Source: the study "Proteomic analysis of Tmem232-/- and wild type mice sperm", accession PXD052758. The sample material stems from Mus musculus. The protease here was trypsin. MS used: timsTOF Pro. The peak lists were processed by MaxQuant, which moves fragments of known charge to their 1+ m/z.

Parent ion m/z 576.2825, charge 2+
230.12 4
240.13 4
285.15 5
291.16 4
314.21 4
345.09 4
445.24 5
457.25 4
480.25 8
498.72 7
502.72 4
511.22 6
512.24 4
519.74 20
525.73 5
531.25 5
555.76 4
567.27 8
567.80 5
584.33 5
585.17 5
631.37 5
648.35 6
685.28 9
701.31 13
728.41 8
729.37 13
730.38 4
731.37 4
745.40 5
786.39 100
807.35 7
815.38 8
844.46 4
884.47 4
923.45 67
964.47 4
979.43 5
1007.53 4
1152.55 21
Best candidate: LDHGFMLYR
Confidence: almost certain, 99%
Runners-up: none found
Modifications: none
Explained intensity: 55%
Cleavages seen: 5 of 8
Protein match: Beta-galactosidase-1-like protein (Glb1l, Q8VC60)
Location: 405-413
Observed mass: 1150.550 Da
Matched peaks: 511.22 = y_8-17^2, 519.74 = y_8^2, 567.27 = precursor-18^2, 701.31 = b_6, 729.37 = y_5, 786.39 = y_6, 923.45 = y_7